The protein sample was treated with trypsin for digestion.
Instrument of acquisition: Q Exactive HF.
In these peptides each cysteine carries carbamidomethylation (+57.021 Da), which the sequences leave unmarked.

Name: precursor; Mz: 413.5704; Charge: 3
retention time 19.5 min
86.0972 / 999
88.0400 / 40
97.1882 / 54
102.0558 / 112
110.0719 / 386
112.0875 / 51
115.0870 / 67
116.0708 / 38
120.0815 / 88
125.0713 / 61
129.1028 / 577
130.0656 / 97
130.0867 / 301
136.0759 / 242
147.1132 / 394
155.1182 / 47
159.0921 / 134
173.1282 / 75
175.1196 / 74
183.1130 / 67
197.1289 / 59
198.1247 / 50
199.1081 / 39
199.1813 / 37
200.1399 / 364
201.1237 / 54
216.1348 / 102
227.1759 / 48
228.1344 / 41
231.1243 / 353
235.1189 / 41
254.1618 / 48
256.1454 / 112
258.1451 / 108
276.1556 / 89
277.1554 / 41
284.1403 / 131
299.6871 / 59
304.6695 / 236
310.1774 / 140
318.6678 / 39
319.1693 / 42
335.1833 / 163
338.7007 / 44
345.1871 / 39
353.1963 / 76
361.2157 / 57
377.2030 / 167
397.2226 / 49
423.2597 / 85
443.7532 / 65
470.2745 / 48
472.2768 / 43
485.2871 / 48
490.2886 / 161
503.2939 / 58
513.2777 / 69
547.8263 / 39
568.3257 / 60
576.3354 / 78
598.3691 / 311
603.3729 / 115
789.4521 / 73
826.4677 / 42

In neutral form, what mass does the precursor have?
1237.689 Da, where the mass equals 3 times (m/z − 1.00728).

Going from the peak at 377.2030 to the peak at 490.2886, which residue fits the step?
It works out to 113.0856, which fits leucine or isoleucine (L/I) (residue mass 113.0841).

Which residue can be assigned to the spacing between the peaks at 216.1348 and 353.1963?
The gap comes to 137.0615. The residue that fits is histidine (H), residue mass 137.0589.

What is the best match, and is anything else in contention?
1. SKHPWLLTEK (confident)

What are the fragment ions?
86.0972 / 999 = immonium L/I
88.0400 / 40 = unknown
97.1882 / 54 = unknown
102.0558 / 112 = immonium E
110.0719 / 386 = immonium H
112.0875 / 51 = unknown
115.0870 / 67 = unknown
116.0708 / 38 = unknown
120.0815 / 88 = unknown
125.0713 / 61 = unknown
129.1028 / 577 = y1-H2O
130.0656 / 97 = y2-NH3 2+
130.0867 / 301 = y1-NH3
136.0759 / 242 = unknown
147.1132 / 394 = y1
155.1182 / 47 = unknown
159.0921 / 134 = immonium W
173.1282 / 75 = unknown
175.1196 / 74 = unknown
183.1130 / 67 = unknown
197.1289 / 59 = unknown
198.1247 / 50 = b2-H2O
199.1081 / 39 = b2-NH3
199.1813 / 37 = int. LL-CO
200.1399 / 364 = unknown
201.1237 / 54 = unknown
216.1348 / 102 = b2
227.1759 / 48 = int. LL
228.1344 / 41 = unknown
231.1243 / 353 = unknown
235.1189 / 41 = int. HP
254.1618 / 48 = unknown
256.1454 / 112 = int. PW-CO
258.1451 / 108 = y2-H2O
276.1556 / 89 = y2
277.1554 / 41 = unknown
284.1403 / 131 = int. PW
299.6871 / 59 = unknown
304.6695 / 236 = unknown
310.1774 / 140 = unknown
318.6678 / 39 = b5 2+
319.1693 / 42 = unknown
335.1833 / 163 = b3-H2O
338.7007 / 44 = unknown
345.1871 / 39 = unknown
353.1963 / 76 = b3
361.2157 / 57 = unknown
377.2030 / 167 = y3
397.2226 / 49 = int. PWL
423.2597 / 85 = unknown
443.7532 / 65 = y7 2+
470.2745 / 48 = unknown
472.2768 / 43 = y4-H2O
485.2871 / 48 = unknown
490.2886 / 161 = y4
503.2939 / 58 = unknown
513.2777 / 69 = unknown
547.8263 / 39 = unknown
568.3257 / 60 = unknown
576.3354 / 78 = y9 2+
598.3691 / 311 = unknown
603.3729 / 115 = y5
789.4521 / 73 = y6
826.4677 / 42 = unknown

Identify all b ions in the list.
b2, b3 and b5.

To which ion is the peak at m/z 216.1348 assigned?
The signal at m/z 216.1348 corresponds to b2, namely the first 2 residues (SK), charge 1+.

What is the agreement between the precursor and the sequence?
The error is +6.0 ppm relative to the theoretical m/z of 413.5679.

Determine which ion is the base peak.
m/z 86.0972 is immonium L/I: the immonium ion of leucine or isoleucine.